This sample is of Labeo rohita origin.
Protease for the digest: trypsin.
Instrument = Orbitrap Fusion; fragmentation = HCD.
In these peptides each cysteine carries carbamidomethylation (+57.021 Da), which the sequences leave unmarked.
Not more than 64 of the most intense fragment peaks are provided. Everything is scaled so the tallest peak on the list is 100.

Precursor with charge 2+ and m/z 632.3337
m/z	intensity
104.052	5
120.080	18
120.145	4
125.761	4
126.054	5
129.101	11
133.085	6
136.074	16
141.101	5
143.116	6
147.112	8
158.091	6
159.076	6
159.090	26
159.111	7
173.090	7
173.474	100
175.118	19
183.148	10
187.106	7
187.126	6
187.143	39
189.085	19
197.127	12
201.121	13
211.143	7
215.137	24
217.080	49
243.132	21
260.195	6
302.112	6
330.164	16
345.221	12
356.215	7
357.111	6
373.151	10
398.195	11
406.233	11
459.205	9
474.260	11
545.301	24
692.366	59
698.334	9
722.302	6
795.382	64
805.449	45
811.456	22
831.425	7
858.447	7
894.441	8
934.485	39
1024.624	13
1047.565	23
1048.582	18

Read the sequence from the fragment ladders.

The precursor appears at m/z 632.3337 with charge 2+; its neutral mass is 1262.653 Da.

y fragments, read from the C-terminus, starting with one water and one proton (19.018):
y1 175.118: +156.100 = R
y3 345.221: +170.103 = a gap that fits A + V, or G + L/I (order open)
y4 474.260: +129.039 = E
y5 545.301: +71.041 = A
y6 692.366: +147.065 = F
y7 805.449: +113.083 = L/I
y8 934.485: +129.036 = E
y9 1047.565: +113.080 = L/I
MH+ exceeds the last y ion by 216.10, corresponding to a stretch that the mass alone does not identify

The b ions, taken from the N-terminus, build up from a proton (1.007):
b2 217.080: +216.073 = a gap that fits D + T, or E + S (order open)
b3 330.164: +113.084 = L/I
b4 459.205: +129.041 = E

Sequence with mass gaps: [216.073]LELFAE[170.103]R. Leu and Ile weigh the same, so both are written L.

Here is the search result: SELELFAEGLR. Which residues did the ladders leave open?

Gap 216.073 -> SE (216.075)
Gap 170.103 -> GL (170.106)
Peptide mass: 1262.651 Da (calculated).

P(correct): 99%
Matched peaks: 120.080 imm. F, 158.091 y_1-NH3, 175.118 y_1, 189.085 a_2, 217.080 b_2, 330.164 b_3, 345.221 y_3, 356.215 internal-LEL, 459.205 b_4, 474.260 y_4, 545.301 y_5, 692.366 y_6, 805.449 y_7, 934.485 y_8, 1047.565 y_9